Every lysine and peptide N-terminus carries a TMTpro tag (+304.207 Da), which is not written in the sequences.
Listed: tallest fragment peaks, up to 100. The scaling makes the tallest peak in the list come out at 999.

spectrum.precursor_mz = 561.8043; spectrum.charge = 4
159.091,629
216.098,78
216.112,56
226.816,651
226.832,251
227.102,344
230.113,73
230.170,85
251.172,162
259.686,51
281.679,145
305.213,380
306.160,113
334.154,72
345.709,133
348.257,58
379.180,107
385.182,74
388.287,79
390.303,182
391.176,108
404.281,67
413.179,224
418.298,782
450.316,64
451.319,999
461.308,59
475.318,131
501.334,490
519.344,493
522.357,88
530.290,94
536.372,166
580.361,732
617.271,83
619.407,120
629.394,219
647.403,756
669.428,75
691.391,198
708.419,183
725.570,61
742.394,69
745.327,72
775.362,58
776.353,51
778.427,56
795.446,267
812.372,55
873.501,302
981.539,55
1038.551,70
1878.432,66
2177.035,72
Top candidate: LTQPEWFGWSQEK (99%)
Mods: only the fixed ones | Precursor error: +0.4 ppm | Share of listed intensity explained: 75% | Backbone bonds with an ion: 10 of 12 | Precursor neutral mass: 2243.188 Da
What each peak is:
* 451.319 = y1
* 580.361 = y2
* 708.419 = y3
* 795.446 = y4
* 981.539 = y5
* 1038.551 = y6
* 418.298 = b1
* 519.344 = b2
* 647.403 = b3
* 873.501 = b5
* 281.679 = y2-H2O++
* 691.391 = y3-NH3
* 345.709 = y3-H2O++
* 778.427 = y4-NH3
* 501.334 = b2-H2O
* 629.394 = b3-H2O
* 390.303 = a1
* 619.407 = a3
* 216.098 = SQ internal
* 227.102 = PE internal
* 230.113 = TQ internal
* 306.160 = WF-CO internal
* 334.154 = WF internal
* 391.176 = WFG internal
* 413.179 = PEW internal
* 617.271 = PEWFG internal
* 159.091 = Imm-W
* 305.213 = whole tag

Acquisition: The protease used was trypsin. Source instrument: Orbitrap Fusion Lumos.